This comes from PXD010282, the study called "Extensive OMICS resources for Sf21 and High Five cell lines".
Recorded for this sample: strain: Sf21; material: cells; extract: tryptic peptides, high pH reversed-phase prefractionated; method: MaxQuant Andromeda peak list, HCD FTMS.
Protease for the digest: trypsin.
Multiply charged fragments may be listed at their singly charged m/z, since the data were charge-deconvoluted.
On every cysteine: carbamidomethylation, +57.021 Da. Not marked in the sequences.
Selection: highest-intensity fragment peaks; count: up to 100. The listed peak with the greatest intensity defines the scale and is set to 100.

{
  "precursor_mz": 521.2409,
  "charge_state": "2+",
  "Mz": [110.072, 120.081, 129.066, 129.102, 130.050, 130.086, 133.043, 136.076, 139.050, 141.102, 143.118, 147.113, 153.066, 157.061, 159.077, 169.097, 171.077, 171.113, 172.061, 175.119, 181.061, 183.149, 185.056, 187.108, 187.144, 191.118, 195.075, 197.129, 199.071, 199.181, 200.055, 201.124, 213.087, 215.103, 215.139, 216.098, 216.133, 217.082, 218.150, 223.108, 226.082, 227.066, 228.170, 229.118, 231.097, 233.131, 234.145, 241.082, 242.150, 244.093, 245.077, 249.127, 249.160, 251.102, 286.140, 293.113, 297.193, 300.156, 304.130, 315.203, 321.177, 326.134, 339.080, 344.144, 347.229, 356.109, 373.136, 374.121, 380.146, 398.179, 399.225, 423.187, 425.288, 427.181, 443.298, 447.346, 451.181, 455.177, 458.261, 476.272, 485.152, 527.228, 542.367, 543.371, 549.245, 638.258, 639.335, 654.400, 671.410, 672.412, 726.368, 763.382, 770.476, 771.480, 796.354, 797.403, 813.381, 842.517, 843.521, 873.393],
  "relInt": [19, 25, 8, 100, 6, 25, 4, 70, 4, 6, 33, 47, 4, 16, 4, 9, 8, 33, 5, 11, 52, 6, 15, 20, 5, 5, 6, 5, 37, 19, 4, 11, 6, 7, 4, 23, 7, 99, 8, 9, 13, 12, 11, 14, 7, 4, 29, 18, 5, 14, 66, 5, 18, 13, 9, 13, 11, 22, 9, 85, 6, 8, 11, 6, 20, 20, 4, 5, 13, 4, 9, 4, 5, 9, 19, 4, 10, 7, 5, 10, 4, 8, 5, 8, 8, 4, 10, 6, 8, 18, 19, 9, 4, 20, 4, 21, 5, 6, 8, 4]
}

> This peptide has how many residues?
9 amino acid residues.

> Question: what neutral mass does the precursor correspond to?
A neutral mass of 1040.467 Da follows from (m/z − 1.00728) × 2.

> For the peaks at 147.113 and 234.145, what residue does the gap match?
The step is 87.032; serine (S) has residue mass 87.032 and matches it.

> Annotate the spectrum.
147.113 is y1 +K, 234.145 is y2 +S, 347.229 is y3 +L, 476.272 is y4 +E, 639.335 is y5 +Y, 726.368 is y6 +S, 797.403 is y7 +A, 245.077 is b2 +DE, 129.102 is y1-H2O, 130.086 is y1-NH3, 216.133 is y2-H2O, 458.261 is y4-H2O, 227.066 is b2-H2O, 217.082 is a2, 380.146 is SYE internal, 451.181 is EASY internal, 136.076 is Y immonium

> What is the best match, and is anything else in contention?
DEASYELSK [99%]

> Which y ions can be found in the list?
y1, y2, y3, y4, y5, y6 and y7.